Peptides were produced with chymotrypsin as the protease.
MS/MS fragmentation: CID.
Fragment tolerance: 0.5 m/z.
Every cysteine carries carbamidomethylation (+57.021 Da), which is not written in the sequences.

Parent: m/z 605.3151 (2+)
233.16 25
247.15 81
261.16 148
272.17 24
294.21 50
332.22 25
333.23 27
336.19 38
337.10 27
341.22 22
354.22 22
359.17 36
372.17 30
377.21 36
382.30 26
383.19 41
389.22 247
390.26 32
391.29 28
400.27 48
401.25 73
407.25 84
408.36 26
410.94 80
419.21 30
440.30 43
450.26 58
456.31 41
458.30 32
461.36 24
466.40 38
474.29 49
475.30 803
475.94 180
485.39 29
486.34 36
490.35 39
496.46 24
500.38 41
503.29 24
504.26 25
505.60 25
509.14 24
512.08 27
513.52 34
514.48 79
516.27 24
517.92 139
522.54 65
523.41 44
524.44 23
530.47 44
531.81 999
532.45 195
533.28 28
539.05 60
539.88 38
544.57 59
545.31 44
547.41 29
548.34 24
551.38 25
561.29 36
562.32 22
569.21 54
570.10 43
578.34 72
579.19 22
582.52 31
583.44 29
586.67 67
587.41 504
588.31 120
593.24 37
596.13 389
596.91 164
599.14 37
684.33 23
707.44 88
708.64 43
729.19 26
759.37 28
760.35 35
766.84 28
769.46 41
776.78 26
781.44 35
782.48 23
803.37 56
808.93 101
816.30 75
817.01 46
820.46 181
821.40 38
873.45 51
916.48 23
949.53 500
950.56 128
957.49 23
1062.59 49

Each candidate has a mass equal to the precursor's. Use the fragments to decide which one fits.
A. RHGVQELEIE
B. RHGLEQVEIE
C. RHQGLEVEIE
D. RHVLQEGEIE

The answer is A.

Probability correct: 0.99
Annotation: y2 +IE at 261.16 | y4 +LE at 503.29 | y6 +QE at 760.35 | y8 +GV at 916.48 | b2 +RH at 294.21 | b4 +GV at 450.26 | b5 +Q at 578.34 | b6 +E at 707.44 | b7 +L at 820.46 | b8 +E at 949.53 | b8 2+ at 475.30 | b9 +I at 1062.59 | b9 2+ at 531.81 | y3-H2O at 372.17 | b3-H2O at 333.23 | b5-NH3 at 561.29 | precursor-H2O 2+ at 596.13 | b5 13C at 579.19 | b7 13C at 821.40 | b8 13C at 950.56